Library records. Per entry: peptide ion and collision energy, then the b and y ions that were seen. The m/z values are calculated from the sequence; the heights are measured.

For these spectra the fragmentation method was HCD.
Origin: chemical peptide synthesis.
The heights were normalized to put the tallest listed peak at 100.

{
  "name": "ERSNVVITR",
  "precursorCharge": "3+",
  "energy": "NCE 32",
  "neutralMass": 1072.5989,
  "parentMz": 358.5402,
  "x": [175.119, 195.129, 276.167, 286.151, 373.183, 389.251, 487.226, 488.319, 586.294, 685.363],
  "ab": [38, 2, 30, 3, 3, 100, 48, 26, 21, 1],
  "ion": ["y1", "y3^2", "y2", "b2", "b3", "y3", "b4", "y4", "b5", "b6"]
}

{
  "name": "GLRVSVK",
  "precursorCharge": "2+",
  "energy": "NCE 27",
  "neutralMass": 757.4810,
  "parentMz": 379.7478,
  "x": [147.113, 171.113, 246.181, 257.161, 327.214, 333.213, 426.282, 432.282, 513.314, 588.383, 612.383],
  "ab": [70, 3, 7, 4, 12, 3, 5, 4, 60, 6, 100],
  "ion": ["y1", "b2", "y2", "b5^2", "b3", "y3", "b4", "y4", "b5", "y5", "b6"]
}

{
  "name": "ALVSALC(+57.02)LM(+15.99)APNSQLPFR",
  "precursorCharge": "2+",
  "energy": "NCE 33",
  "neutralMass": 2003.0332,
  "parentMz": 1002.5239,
  "x": [175.119, 185.128, 284.197, 371.229, 419.240, 442.266, 532.324, 555.350, 660.383, 715.381, 747.415, 828.465, 958.510, 1029.548, 1046.537, 1176.583, 1289.667, 1449.698, 1562.782],
  "ab": [11, 23, 10, 9, 68, 15, 18, 9, 4, 7, 5, 2, 100, 57, 2, 29, 20, 21, 7],
  "ion": ["y1", "b2", "b3", "b4", "y3", "b5", "y4", "b6", "y5", "b7", "y6", "b8", "y8", "y9", "b10", "y10", "y11", "y12", "y13"]
}

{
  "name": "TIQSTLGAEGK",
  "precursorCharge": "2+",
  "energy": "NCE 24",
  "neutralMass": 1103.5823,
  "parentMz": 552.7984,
  "x": [204.134, 215.139, 333.177, 343.198, 404.214, 430.230, 445.733, 461.235, 502.275, 531.277, 574.320, 644.361, 675.367, 762.399, 890.458],
  "ab": [8, 72, 6, 22, 4, 4, 71, 28, 7, 2, 13, 1, 12, 52, 100],
  "ion": ["y2", "b2", "y3", "b3", "y4", "b4", "y9^2", "y5", "y10^2", "b5", "y6", "b6", "y7", "y8", "y9"]
}

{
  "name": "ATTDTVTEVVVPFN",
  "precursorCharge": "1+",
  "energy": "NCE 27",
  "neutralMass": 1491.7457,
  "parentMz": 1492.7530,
  "x": [377.182, 389.167, 476.250, 490.214, 589.283, 690.330, 819.373, 918.441, 1017.510, 1116.578],
  "ab": [31, 6, 20, 9, 28, 14, 41, 100, 77, 19],
  "ion": ["y3", "b4", "y4", "b5", "b6", "b7", "b8", "b9", "b10", "b11"]
}

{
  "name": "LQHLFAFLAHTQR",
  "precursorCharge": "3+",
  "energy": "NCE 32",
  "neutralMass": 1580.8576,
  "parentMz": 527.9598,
  "x": [175.119, 242.150, 271.146, 303.178, 306.664, 355.703, 363.206, 379.209, 404.225, 436.741, 472.259, 492.293, 541.284, 545.793, 602.335, 612.321, 639.361, 670.865, 710.398, 725.405, 857.467, 872.474, 943.511, 970.551, 1041.588, 1090.579, 1203.663],
  "ab": [15, 28, 48, 11, 26, 2, 15, 43, 51, 18, 23, 13, 90, 53, 48, 100, 7, 83, 21, 46, 30, 32, 33, 5, 4, 60, 12],
  "ion": ["y1", "b2", "y4^2", "y2", "y5^2", "b6^2", "y6^2", "b3", "y3", "y7^2", "y8^2", "b4", "y4", "y9^2", "y10^2", "y5", "b5", "y11^2", "b6", "y6", "b7", "y7", "y8", "b8", "b9", "y9", "y10"]
}

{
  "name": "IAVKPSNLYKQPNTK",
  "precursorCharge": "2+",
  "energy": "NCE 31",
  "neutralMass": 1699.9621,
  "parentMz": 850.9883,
  "x": [147.113, 185.128, 248.160, 284.197, 362.203, 412.292, 459.256, 509.345, 587.315, 645.346, 709.394, 710.420, 715.410, 727.412, 758.928, 777.936, 794.446, 823.504, 878.473, 986.567, 991.557, 1105.600, 1114.662, 1192.632, 1242.720, 1289.685, 1417.780, 1453.816, 1516.848],
  "ab": [1, 38, 4, 13, 3, 3, 42, 3, 6, 21, 30, 1, 9, 1, 10, 2, 7, 4, 9, 3, 3, 3, 5, 5, 12, 100, 5, 1, 1],
  "ion": ["y1", "b2", "y2", "b3", "y3", "b4", "y4", "b5", "y5", "y11^2", "y12^2", "b7", "y6", "b13^2", "y13^2", "b14^2", "y14^2", "b8", "y7", "b9", "y8", "y9", "b10", "y10", "b11", "y11", "y12", "b13", "y13"]
}

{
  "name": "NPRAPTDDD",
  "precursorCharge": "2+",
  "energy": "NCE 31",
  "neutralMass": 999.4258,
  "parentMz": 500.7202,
  "x": [134.045, 212.103, 249.072, 368.204, 434.201, 439.241, 443.699, 562.199, 633.236, 637.342, 752.369, 867.396, 886.390],
  "ab": [54, 21, 76, 30, 23, 44, 22, 24, 15, 62, 100, 40, 15],
  "ion": ["y1", "b2", "y2", "b3", "b8^2", "b4", "y8^2", "y5", "y6", "b6", "b7", "b8", "y8"]
}

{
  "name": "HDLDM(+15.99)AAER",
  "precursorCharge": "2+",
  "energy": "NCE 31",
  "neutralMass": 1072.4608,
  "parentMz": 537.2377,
  "x": [175.119, 253.093, 304.162, 366.177, 375.199, 446.236, 481.204, 593.271, 628.240, 699.277, 708.298, 770.314, 821.382, 899.356, 936.409],
  "ab": [23, 100, 4, 12, 4, 9, 22, 17, 4, 5, 18, 4, 50, 6, 60],
  "ion": ["y1", "b2", "y2", "b3", "y3", "y4", "b4", "y5", "b5", "b6", "y6", "b7", "y7", "b8", "y8"]
}

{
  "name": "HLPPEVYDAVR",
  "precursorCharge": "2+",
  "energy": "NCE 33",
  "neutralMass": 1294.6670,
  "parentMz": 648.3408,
  "x": [175.119, 251.150, 345.224, 460.251, 474.743, 523.269, 623.315, 722.383, 851.426, 948.479, 1045.531, 1158.615],
  "ab": [5, 82, 18, 2, 21, 71, 5, 10, 7, 20, 100, 3],
  "ion": ["y1", "b2", "y3", "y4", "y8^2", "y9^2", "y5", "y6", "y7", "y8", "y9", "y10"]
}

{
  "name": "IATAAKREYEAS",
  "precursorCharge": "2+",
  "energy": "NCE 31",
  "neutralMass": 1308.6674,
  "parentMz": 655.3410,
  "x": [106.050, 177.087, 185.128, 286.176, 306.130, 357.213, 428.250, 477.238, 502.780, 512.757, 563.280, 567.301, 598.799, 602.820, 712.446, 754.337, 841.489, 882.432, 953.469, 1004.552, 1024.506, 1125.553, 1133.595, 1196.591],
  "ab": [6, 9, 46, 18, 3, 7, 5, 5, 7, 14, 100, 39, 67, 43, 3, 15, 6, 21, 30, 5, 22, 36, 5, 8],
  "ion": ["y1", "y2", "b2", "b3", "y3", "b4", "b5", "y8^2", "b9^2", "y9^2", "y10^2", "b10^2", "y11^2", "b11^2", "b7", "y6", "b8", "y7", "y8", "b9", "y9", "y10", "b10", "y11"]
}

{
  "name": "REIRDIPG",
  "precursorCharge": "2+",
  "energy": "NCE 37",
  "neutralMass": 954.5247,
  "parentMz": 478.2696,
  "x": [173.092, 278.172, 286.151, 335.685, 392.227, 399.235, 440.754, 555.336, 557.304, 670.388, 799.431],
  "ab": [65, 7, 5, 100, 7, 6, 3, 2, 2, 11, 9],
  "ion": ["y2", "b4^2", "b2", "b5^2", "b6^2", "b3", "b7^2", "b4", "y5", "y6", "y7"]
}